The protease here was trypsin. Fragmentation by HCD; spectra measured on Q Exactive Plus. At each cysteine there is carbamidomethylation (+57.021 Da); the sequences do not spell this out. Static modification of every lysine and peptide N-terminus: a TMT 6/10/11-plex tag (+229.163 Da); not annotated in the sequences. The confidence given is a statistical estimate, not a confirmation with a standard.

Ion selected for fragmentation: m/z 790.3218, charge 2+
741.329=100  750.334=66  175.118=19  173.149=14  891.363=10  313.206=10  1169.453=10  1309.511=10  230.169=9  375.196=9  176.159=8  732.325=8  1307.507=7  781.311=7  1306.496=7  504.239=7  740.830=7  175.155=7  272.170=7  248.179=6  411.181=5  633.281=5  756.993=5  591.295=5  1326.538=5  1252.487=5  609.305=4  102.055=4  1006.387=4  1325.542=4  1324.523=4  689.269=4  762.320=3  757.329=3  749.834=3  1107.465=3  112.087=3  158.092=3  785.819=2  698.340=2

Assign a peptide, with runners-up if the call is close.
T(ph)YDEEEEAER
Probability: 0.99

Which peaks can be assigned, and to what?
102.055 [imm(E)]; 112.087 [imm(R-NH3)]; 158.092 [y1-NH3]; 175.118 [y1]; 230.169 [tag ion]; 375.196 [y3]; 411.181 [b1]; 504.239 [y4]; 591.295 [b3-H3PO4]; 633.281 [y5]; 689.269 [b3]; 741.329 [parent-H3PO4++]; 762.320 [y6]; 781.311 [parent-H2O++]; 891.363 [y7]; 1006.387 [y8]; 1107.465 [b7-H3PO4]; 1169.453 [y9]

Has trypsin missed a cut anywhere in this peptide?
Count: 0.

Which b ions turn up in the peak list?
b1 and b3.